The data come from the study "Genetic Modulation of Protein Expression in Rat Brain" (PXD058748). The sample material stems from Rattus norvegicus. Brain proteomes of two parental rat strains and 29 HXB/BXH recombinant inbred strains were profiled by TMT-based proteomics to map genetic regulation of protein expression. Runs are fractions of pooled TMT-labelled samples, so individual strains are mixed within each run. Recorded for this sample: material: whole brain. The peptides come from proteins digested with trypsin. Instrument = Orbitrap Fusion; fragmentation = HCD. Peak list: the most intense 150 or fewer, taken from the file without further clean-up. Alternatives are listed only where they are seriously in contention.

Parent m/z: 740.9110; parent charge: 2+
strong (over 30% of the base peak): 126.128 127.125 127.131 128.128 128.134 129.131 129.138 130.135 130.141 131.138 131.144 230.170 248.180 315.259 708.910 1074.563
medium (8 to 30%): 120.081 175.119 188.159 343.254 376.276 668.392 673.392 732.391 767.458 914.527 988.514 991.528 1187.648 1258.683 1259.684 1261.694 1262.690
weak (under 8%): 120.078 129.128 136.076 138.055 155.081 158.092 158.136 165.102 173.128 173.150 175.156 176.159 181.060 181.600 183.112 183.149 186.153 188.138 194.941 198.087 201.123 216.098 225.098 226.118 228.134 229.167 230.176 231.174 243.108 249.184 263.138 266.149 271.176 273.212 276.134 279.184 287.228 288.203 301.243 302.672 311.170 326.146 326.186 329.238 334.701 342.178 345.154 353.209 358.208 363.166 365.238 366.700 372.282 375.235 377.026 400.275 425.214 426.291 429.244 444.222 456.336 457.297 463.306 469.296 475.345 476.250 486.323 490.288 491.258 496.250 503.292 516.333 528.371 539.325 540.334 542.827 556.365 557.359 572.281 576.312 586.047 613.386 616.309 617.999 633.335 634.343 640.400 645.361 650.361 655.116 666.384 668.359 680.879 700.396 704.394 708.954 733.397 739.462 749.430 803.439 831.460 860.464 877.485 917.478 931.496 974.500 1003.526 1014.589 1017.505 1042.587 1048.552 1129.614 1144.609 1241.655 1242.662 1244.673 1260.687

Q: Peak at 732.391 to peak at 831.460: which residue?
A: The separation is 99.069, consistent with valine (V) at residue mass 99.068.

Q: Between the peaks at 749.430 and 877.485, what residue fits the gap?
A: For a gap of 128.055, the match is glutamine (Q), with residue mass 128.059.

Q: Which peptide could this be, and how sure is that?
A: (+229.16)-IM(+15.99)NQVFQSLR - secure

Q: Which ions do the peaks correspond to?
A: 230.170 intact tag | 315.259 a1 | 128.128 tag reporter | 708.910 parent-CH4SO^2+ | 129.138 tag reporter | 130.141 tag reporter | 129.131 tag reporter | 128.134 tag reporter | 127.131 tag reporter | 130.135 tag reporter | 131.138 tag reporter | 127.125 tag reporter | 131.144 tag reporter | 126.128 tag reporter | 1074.563 y9-CH4SO | 175.119 y1 | 668.392 b4-CH4SO | 343.254 b1 | 120.081 immonium F | 767.458 b5-CH4SO | 914.527 b6-CH4SO | 991.528 y8 | 732.391 b4 | 650.361 y5 | 540.334 b3-CH4SO | 158.092 y1-NH3 | 271.176 y2-NH3 | 426.291 b2-CH4SO | 877.485 y7 | 288.203 y2 | 749.430 y6 | 1042.587 b7-CH4SO | 974.500 y8-NH3 | 503.292 y4 | 831.460 b5 | 363.166 internal FQS | 375.235 y3 | 733.397 b4 iso1 | 358.208 y3-NH3 | 129.128 tag reporter | 633.335 y5-NH3 | 231.174 intact tag iso1 | 342.178 internal NQV | 860.464 y7-NH3 | 490.288 b2 | 1129.614 b8-CH4SO | 476.250 internal FQSL | 345.154 internal FQS-H2O | 704.394 a4 | 634.343 y5-NH3 iso1

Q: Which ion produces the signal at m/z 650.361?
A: m/z 650.361 corresponds to y5, i.e. the last 5 residues (FQSLR), charge 1+.